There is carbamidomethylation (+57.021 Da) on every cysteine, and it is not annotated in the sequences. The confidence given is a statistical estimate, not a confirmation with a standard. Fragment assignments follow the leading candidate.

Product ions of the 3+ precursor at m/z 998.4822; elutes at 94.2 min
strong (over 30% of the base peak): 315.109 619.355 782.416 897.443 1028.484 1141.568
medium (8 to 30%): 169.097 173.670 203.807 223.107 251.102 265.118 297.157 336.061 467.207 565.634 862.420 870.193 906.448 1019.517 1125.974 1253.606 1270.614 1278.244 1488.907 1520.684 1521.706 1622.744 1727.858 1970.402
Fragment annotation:
y5	619.355
y6 +Y	782.416
y7 +D	897.443
y8 +M	1028.484
y9 +L	1141.568
y10 +E	1270.614
b4-H2O	297.157
b10-H2O	1019.517
int SY-CO	223.107
int SY	251.102
Proposed peptide: AAATFFLDTVSTFTSYELMDYPTFVR
Assignment confidence: high
Close rivals: nothing close
PTMs: none | Molecular formula: C140H201N29O42S | Theoretical neutral mass: 2992.4205 Da | Bonds covered: 6 of 25 | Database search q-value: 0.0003 | From protein: 26S proteasome non-ATPase regulatory subunit 6 (Rpn7, Q9V3G7) | Taxon: Drosophila melanogaster | Order taken from the database: A1-Y16, P22-R26

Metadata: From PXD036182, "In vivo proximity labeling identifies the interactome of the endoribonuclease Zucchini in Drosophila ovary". The sample was prepared from Drosophila melanogaster. Sample conditions: material: ovary; extract: streptavidin-enriched biotinylated peptides. Proteins were proteolysed with trypsin. MS2 spectra: HCD, acquired on Orbitrap Eclipse.